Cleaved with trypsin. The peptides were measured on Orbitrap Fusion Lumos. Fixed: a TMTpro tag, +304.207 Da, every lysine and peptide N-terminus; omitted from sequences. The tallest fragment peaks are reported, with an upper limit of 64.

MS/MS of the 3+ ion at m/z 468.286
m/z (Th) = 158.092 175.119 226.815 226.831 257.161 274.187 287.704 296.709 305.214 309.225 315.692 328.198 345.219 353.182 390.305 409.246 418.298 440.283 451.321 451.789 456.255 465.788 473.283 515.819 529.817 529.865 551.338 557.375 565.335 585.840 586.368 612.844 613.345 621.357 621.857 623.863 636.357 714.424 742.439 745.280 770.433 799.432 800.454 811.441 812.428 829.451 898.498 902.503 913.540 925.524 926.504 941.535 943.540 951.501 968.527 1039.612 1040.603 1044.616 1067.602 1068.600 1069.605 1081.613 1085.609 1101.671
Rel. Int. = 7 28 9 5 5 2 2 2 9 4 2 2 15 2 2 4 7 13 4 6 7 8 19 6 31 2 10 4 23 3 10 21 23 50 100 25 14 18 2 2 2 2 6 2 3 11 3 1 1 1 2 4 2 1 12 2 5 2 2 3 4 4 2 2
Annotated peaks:
- y1, 175.119
- y2, 274.187
- y4, 473.283
- y5, 586.368
- y6, 714.424
- y7, 829.451
- b1, 418.298
- b2²⁺, 287.704
- b4²⁺, 409.246
- b5²⁺, 465.788
- b6²⁺, 529.817
- b7²⁺, 565.335
- y1-NH3, 158.092
- y2-NH3, 257.161
- y3-NH3, 328.198
- y4-NH3, 456.255
- y7-H2O, 811.441
- y7-NH3, 812.428
- y8-NH3, 968.527
- b2-NH3, 557.375
- b4-NH3, 800.454
- b5-NH3, 913.540
- a1, 390.305
- tag ion, 305.214
Candidate sequences:
1) IRDQIQAVR, probability 99%
PTMs: only the fixed ones
Formula: C54[13C]7H108N18[15N]2O17
Calculated mass: 1401.8377 Da
Share of listed intensity explained: 38%
Measured neutral mass: 1401.836 Da
Residues the ladder does not order: none